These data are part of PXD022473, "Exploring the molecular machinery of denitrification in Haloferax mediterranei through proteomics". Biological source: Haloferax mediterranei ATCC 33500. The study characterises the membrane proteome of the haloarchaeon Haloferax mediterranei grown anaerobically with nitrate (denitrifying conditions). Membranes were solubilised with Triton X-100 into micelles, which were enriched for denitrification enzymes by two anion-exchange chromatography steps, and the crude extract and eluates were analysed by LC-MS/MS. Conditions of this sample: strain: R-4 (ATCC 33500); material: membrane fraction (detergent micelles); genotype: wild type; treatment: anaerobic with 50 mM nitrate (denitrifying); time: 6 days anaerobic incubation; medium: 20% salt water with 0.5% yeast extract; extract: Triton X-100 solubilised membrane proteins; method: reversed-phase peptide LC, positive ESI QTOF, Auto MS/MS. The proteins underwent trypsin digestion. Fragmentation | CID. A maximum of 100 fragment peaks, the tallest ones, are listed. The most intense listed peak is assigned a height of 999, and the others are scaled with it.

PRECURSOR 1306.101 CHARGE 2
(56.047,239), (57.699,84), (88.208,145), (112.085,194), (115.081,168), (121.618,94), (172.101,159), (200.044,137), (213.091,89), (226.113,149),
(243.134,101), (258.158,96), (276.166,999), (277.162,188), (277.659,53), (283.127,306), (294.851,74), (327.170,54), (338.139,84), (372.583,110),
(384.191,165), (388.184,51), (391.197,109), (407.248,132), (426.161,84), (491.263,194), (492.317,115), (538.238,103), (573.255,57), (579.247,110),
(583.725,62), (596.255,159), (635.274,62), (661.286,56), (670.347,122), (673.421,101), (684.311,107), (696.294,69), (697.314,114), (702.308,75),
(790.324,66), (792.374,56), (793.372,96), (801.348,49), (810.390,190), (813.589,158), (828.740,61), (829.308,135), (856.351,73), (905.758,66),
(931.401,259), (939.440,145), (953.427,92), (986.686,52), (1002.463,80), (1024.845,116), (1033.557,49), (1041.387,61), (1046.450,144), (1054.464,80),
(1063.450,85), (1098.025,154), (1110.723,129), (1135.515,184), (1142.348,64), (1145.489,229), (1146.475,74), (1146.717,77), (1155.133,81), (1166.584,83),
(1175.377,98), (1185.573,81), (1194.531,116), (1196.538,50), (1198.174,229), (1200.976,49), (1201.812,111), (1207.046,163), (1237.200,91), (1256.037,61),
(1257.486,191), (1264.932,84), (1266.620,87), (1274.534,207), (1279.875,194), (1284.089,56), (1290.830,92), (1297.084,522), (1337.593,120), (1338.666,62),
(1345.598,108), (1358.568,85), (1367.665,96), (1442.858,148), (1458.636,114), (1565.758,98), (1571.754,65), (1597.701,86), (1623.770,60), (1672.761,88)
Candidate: TPDGPQTLEDVLAEVDETYFDTR [0.98]
Modified residues: none; Calculated monoisotopic mass: 2610.1973 Da; Bonds covered: 12 of 22; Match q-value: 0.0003; Protein: Uncharacterized protein (HFX_0697, I3R2G0); Residues: 52-74; Observed mass: 2610.187 Da; Residues whose order the peaks leave open: T1-P2, D3-T7, V11-L12, E17-F20, T22-R23
Assigned peaks: y2 (276.166) | y3 (391.197) | y7 (931.401) | y8 (1046.450) | y9 (1145.489) | y10 (1274.534) | y11 (1345.598) | y14 (1672.761) | y21^2 (1207.046) | b7 (697.314) | b8 (810.390) | b9 (939.440) | b10 (1054.464) | b12 (1266.620) | b15 (1565.758) | y2-18 (258.158) | y5-17 (684.311) | b6-17 (579.247) | b8-18 (792.374) | b8-17 (793.372) | b11-18 (1135.515) | precursor-18^2 (1297.084) | int(YFD) (426.161) | imm(R-17) (112.085)